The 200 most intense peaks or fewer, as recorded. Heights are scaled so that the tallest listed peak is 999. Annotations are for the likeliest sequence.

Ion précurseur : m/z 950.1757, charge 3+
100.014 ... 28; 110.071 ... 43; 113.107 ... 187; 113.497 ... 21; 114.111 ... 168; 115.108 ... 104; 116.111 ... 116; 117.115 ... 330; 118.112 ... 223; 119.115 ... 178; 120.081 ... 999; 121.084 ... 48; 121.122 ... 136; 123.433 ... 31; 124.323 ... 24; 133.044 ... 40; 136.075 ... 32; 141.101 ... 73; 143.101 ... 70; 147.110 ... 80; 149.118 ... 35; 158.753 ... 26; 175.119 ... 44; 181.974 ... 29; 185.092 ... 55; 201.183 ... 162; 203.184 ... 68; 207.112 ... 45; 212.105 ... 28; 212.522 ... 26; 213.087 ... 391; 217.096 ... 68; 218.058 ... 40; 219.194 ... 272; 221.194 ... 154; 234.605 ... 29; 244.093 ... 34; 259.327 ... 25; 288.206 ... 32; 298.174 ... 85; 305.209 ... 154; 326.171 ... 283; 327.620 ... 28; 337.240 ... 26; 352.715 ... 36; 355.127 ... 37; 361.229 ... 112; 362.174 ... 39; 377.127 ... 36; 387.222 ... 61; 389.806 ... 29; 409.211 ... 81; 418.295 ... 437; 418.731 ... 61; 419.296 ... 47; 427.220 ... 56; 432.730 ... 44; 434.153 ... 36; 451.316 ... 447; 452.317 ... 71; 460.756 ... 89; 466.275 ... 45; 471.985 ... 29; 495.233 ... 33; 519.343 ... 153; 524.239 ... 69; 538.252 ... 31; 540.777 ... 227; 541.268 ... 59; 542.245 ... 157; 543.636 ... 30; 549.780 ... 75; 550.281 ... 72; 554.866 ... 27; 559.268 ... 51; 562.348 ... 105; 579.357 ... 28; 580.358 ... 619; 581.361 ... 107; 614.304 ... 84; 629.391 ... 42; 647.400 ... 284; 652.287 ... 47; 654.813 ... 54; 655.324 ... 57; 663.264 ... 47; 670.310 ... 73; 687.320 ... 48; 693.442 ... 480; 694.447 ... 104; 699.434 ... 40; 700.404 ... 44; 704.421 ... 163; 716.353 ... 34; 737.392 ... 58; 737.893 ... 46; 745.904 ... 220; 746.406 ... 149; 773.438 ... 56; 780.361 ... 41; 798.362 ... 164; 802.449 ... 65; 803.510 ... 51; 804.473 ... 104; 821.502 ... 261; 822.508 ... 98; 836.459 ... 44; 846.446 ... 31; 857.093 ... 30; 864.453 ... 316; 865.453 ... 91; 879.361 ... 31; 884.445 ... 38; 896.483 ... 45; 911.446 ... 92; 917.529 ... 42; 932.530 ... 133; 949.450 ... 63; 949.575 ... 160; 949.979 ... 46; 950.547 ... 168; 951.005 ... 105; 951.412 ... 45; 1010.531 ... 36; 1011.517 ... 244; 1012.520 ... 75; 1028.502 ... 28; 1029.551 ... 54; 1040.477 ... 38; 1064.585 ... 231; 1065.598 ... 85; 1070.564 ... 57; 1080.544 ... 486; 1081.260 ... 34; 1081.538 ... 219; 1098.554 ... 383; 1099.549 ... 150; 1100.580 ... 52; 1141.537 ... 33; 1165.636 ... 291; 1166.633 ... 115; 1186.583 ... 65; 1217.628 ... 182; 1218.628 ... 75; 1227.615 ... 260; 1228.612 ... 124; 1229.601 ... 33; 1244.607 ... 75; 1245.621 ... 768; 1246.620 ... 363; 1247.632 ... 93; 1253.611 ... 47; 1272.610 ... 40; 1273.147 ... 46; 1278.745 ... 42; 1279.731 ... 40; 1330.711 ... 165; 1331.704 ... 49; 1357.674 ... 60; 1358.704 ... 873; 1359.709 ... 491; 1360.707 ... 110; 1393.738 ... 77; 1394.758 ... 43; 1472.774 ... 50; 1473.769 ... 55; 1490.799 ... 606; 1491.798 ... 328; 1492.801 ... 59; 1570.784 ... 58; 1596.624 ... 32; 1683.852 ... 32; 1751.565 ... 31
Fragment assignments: 451.316: y1 +K(itraq8), 580.358: y2 +E, 693.442: y3 +I, 821.502: y4 +Q, 1064.585: y6 +DQ, 1165.636: y7 +T, 1393.738: y9 +DL, 1490.799: y10 +P, 745.904: y10^2+, 802.449: y11^2+ +L, 418.295: b1 +(itraq8)-L, 519.343: b2 +T, 647.400: b3 +Q, 704.421: b4 +G, 864.453: b5 +C(cam), 1011.517: b6 +F, 1098.554: b7 +S, 1245.621: b8 +F, 1358.704: b9 +L, 1570.784: b11 +PD, 1683.852: b12 +L, 562.348: y2-18, 804.473: y4-17, 932.530: y5-17, 466.275: y5-18^2+, 1472.774: y10-18, 1473.769: y10-17, 737.392: y10-17^2+, 629.391: b3-18, 846.446: b5-18, 1080.544: b7-18, 1227.615: b8-18, 836.459: a5, 1070.564: a7, 1217.628: a8, 1330.711: a9, 185.092: int(PD-28), 213.087: int(PD), 218.058: int(GC(cam)), 244.093: int(DQ), 326.171: int(LPD), 427.220: int(PDLT), 542.245: int(PDLTD), 133.044: immonium C(cam), 305.209: intact tag, 113.107: reporter, 114.111: reporter, 115.108: reporter, 116.111: reporter, 117.115: reporter, 118.112: reporter, 119.115: reporter, 121.122: reporter, 419.296: b1 isotope, 452.317: y1 isotope, 581.361: y2 isotope, 694.447: y3 isotope, 737.893: y10-17^2+ isotope, 746.406: y10^2+ isotope, 822.508: y4 isotope, 865.453: b5 isotope, 1012.520: b6 isotope, 1081.538: b7-18 isotope, 1099.549: b7 isotope, 1166.633: y7 isotope, 1218.628: a8 isotope, 1228.612: b8-18 isotope, 1246.620: b8 isotope, 1247.632: b8 2nd isotope, 1331.704: a9 isotope, 1359.709: b9 isotope, 1360.707: b9 2nd isotope, 1491.798: y10 isotope, 1492.801: y10 2nd isotope
Best hit: (itraq8)-LTQGC(cam)FSFLPDLTDQQIEK(itraq8) [99%]
Molecular formula: C113[13C]14H202N30[15N]2O39S | Bonds covered: 17 of 18 | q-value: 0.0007 | From protein: Multifunctional fusion protein (rbcS, Q9TK51) | Protein's organism: Phaeodactylum tricornutum | Precursor neutral mass: 2847.505 Da | Residues the ladder does not order: D14-Q15

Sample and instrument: Sample: Phaeodactylum tricornutum. The diatom Phaeodactylum tricornutum was grown under varying iron levels over a diel cycle, or under short-term nitrogen changes with different nitrogen sources. The proteome and phosphoproteome were profiled with iTRAQ labelling to find phosphorylation changes tied to nutrient status. Recorded for this sample: material: cells. Enzyme: trypsin. Data were collected on LTQ Orbitrap Velos.